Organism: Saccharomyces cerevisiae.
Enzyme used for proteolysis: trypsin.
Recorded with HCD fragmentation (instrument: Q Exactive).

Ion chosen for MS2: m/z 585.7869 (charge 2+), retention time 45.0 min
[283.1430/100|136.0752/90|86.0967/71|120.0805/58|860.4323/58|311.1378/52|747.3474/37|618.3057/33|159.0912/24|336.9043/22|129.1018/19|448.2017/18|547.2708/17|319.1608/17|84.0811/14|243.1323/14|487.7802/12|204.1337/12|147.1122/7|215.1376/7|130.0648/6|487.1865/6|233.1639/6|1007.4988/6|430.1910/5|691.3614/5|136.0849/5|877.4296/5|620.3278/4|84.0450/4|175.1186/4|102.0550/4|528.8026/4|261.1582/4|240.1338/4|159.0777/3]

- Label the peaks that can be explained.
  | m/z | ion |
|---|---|
| 147.1122 | y1 |
| 204.1337 | y2 |
| 319.1608 | y3 |
| 448.2017 | y4 |
| 547.2708 | y5 |
| 618.3057 | y6 |
| 747.3474 | y7 |
| 860.4323 | y8 |
| 1007.4988 | y9 |
| 311.1378 | b2 |
| 129.1018 | y1-H2O |
| 430.1910 | y4-H2O |
| 283.1430 | a2 |
| 215.1376 | int IE-CO |
| 233.1639 | int FI-CO |
| 243.1323 | int IE |
| 261.1582 | int FI |
| 84.0450 | imm E-H2O |
| 84.0811 | imm K-NH3 |
| 86.0967 | imm L/I |
| 102.0550 | imm E |
| 120.0805 | imm F |
| 136.0752 | imm Y |

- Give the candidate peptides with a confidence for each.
  YFIEAVEN(+0.98)GK [99%]

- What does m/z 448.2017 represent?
  m/z 448.2017 is identified as y4, representing the last 4 residues (ENGK), charge 1+.

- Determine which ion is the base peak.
  m/z 283.1430 is assigned as a2, that is, the first 2 residues (YF), charge 1+, minus CO.

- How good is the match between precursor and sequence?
  Calculated m/z 585.7875 implies an error of -1.0 ppm.

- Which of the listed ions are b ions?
  b2.